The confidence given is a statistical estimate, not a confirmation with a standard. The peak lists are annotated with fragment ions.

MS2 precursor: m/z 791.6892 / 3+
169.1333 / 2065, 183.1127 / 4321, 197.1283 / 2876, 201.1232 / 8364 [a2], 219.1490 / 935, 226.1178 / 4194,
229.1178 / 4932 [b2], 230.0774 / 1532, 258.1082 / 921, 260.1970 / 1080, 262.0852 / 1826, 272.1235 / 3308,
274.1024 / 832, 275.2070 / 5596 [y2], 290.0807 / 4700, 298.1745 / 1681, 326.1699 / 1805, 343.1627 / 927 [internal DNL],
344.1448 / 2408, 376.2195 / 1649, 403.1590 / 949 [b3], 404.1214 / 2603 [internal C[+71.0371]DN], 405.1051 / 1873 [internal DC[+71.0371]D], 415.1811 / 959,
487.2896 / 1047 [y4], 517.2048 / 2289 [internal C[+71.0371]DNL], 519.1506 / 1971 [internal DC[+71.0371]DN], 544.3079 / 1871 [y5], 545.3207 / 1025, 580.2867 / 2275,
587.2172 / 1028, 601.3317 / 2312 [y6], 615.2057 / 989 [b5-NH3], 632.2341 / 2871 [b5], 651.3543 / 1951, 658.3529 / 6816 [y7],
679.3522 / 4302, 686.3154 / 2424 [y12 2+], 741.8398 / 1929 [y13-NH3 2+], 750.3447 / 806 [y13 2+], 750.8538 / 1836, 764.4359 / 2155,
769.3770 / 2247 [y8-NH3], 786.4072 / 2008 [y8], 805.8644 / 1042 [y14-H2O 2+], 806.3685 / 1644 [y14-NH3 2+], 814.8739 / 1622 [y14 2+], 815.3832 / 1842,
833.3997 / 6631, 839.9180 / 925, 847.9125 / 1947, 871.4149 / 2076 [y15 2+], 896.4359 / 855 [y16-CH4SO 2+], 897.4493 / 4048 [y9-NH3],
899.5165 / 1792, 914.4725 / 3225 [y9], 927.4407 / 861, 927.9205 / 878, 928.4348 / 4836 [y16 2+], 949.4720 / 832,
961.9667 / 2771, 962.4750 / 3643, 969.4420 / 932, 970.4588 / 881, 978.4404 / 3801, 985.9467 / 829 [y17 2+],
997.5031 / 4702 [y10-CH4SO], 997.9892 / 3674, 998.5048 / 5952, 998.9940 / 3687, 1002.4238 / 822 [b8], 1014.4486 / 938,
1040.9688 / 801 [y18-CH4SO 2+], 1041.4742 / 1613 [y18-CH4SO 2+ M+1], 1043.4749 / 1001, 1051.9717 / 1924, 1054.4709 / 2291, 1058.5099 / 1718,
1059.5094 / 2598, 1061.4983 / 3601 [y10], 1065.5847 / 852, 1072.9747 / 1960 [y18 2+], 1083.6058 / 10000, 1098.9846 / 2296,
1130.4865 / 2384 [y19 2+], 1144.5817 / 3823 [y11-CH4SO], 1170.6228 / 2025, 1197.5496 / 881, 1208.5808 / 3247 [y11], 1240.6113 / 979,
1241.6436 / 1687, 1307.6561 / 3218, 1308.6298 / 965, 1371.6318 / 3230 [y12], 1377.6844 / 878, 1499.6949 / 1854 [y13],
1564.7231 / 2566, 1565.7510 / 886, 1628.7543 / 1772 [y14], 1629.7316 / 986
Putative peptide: IDC[+71.0371]DNLEQYFM[+15.9949]QQGGGPDKK
Confidence: 0.90
Formula: C100H153N27O36S2
Monoisotopic mass: 2372.0413 Da
Precursor error: +1.9 ppm
Bonds covered: 17 of 19
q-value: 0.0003
Protein: ATP-dependent RNA helicase DDX1 (Ddx1, Q91VR5)
Taxon: Mus musculus
Measured neutral mass: 2372.046 Da

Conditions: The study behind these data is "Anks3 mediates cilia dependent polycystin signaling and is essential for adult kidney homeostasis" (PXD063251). The sample was taken from Mus musculus. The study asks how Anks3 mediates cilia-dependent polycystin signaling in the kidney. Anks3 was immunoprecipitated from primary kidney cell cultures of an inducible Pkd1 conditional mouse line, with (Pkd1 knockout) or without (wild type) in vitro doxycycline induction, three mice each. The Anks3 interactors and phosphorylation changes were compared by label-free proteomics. Anti-Anks3 immunoprecipitation with Protein G magnetic beads; SDS-PAGE, 75 kDa band excised, in-gel reduction, alkylation and trypsin digestion; nanoACQUITY C18 nanoLC, Orbitrap HCD MS/MS, label-free quantitation, triplicate injections. Proteolysis: trypsin. Data were collected on Q Exactive Plus.